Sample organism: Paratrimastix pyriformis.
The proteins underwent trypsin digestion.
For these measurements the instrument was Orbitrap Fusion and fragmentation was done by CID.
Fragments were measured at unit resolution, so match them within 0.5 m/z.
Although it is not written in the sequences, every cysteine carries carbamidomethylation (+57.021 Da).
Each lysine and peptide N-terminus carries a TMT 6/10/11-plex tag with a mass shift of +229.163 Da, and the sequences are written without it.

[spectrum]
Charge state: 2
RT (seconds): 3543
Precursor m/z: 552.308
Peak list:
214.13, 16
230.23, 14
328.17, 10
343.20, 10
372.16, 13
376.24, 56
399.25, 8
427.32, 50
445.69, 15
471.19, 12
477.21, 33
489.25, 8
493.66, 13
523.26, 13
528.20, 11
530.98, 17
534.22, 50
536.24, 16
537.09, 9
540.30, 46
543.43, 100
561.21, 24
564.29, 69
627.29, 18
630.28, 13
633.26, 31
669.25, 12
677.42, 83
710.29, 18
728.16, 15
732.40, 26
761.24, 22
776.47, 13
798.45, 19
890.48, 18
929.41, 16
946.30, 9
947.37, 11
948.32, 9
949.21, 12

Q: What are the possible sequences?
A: LAESPAMR
Estimated probability: 0.99

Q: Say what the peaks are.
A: y5 at 561.21 | y7 at 761.24 | b1 at 343.20 | b4 at 630.28 | b6 at 798.45 | b7 at 929.41 | p-H2O++ at 543.43

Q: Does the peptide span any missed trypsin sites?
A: Missed cleavages: none.

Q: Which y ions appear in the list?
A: y5 and y7.